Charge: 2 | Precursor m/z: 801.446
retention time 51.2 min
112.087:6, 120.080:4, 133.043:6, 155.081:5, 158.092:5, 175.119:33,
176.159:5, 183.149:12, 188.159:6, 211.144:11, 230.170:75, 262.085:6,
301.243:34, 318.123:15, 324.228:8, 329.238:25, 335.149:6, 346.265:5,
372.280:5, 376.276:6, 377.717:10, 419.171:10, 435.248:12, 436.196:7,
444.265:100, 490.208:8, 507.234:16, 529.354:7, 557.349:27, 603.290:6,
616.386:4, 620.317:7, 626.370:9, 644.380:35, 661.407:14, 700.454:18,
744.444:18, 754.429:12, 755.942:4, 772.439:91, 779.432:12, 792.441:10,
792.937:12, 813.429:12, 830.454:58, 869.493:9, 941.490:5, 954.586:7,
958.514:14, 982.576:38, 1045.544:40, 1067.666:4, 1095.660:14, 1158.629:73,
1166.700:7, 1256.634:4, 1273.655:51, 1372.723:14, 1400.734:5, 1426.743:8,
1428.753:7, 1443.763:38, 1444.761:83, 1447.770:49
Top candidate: [TMT6plex]-VDLSQPLIATC[Carbamidomethyl]R
Certainty: secure, 99%
Chemical formula: C66[13C]4H121N18[15N]O21S | Calculated mass: 1600.8810 Da | Cleavages seen: 11 of 11 | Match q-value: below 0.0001
Peak assignments: {"175.12": "y1", "335.15": "y2", "436.20": "y3", "507.23": "y4", "620.32": "y5", "830.45": "y7", "958.51": "y8", "1045.54": "y9", "1158.63": "y10", "1273.66": "y11", "329.24": "b1", "444.27": "b2", "557.35": "b3", "644.38": "b4", "772.44": "b5", "869.49": "b6", "982.58": "b7", "1095.66": "b8", "1166.70": "b9", "158.09": "y1-17", "318.12": "y2-17", "419.17": "y3-17", "490.21": "y4-17", "603.29": "y5-17", "813.43": "y7-17", "941.49": "y8-17", "1256.63": "y11-17", "626.37": "b4-18", "754.43": "b5-18", "301.24": "a1", "529.35": "a3", "616.39": "a4", "744.44": "a5", "954.59": "a7", "1067.67": "a8", "792.44": "prec-18(2+)", "792.94": "prec-17(2+)", "183.15": "PL-28 internal", "211.14": "PL internal", "262.09": "TC[Carbamidomethyl] internal", "324.23": "PLI internal", "112.09": "imm(R-17)", "133.04": "imm(C(cam))", "230.17": "tag ion"}

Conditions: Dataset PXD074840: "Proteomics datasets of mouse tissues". This sample is of Mus musculus origin. Recorded for this sample: strain: C57BL/6N; sex: male and female mixed in TMT set. Digestion: trypsin. Fragmentation was carried out by HCD, with Orbitrap Exploris 240 as the instrument.